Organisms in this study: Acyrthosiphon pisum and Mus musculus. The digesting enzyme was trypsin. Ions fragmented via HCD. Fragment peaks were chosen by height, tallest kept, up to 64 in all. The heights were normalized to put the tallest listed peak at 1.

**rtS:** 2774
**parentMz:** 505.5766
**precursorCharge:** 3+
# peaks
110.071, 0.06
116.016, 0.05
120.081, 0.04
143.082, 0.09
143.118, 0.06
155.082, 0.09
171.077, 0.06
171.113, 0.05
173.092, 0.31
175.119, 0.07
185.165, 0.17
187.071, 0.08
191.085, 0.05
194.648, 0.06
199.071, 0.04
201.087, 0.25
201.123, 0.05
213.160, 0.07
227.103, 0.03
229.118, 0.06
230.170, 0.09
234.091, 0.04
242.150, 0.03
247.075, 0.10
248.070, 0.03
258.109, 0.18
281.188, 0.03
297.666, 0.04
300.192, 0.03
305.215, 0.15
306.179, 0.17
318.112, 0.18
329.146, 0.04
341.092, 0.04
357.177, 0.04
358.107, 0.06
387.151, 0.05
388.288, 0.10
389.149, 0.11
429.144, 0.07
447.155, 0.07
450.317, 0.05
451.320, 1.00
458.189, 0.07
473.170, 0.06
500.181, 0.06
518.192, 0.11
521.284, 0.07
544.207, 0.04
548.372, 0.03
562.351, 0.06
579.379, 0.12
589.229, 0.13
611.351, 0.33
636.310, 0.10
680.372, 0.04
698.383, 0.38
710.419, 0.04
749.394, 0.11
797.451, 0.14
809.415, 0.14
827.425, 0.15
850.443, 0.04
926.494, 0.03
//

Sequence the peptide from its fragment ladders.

The precursor m/z of 505.5766 at charge 3+ translates to a neutral mass of 1513.708 Da.

y series | from C-terminus | start H2O + H+ (19.018):
y1 451.320: +432.302 = K(+304.21)
y2 611.351: +160.031 = C(+57.02)
y3 698.383: +87.032 = S
y4 827.425: +129.042 = E
y5 926.494: +99.069 = V
From the final y ion to the whole peptide (MH+): 588.22 = an open gap

b fragments, read from the N-terminus, starting with one proton (1.007):
b2 201.087: +200.080 = possibly A + E
b4 447.155: +246.068 = possibly D + M
b5 518.192: +71.037 = A
b6 589.229: +71.037 = A

These singly charged ions give only part of the sequence: [200.080][246.068]AAVESC[Carbamidomethyl]K[TMTpro].

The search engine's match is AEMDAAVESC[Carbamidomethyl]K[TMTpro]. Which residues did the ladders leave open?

200.080 = AE (calculated 200.080)
246.068 = MD (calculated 246.067)
The peptide's calculated mass is 1513.708 Da.

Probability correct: 0.99
Assignments: 451.320 y1; 611.351 y2; 306.179 y2++; 698.383 y3; 827.425 y4; 926.494 y5; 201.087 b2; 447.155 b4; 518.192 b5; 589.229 b6; 297.666 y2-NH3++; 680.372 y3-H2O; 809.415 y4-H2O; 429.144 b4-H2O; 500.181 b5-H2O; 173.092 a2; 143.082 int. AA; 143.118 int. AV-CO; 171.113 int. AV; 187.071 int. DA; 201.123 int. VE-CO; 229.118 int. VE; 242.150 int. AAV; 247.075 int. MD; 248.070 int. SC[Carbamidomethyl]; 258.109 int. DAA; 318.112 int. MDA; 357.177 int. DAAV; 389.149 int. MDAA; 305.215 cleaved tag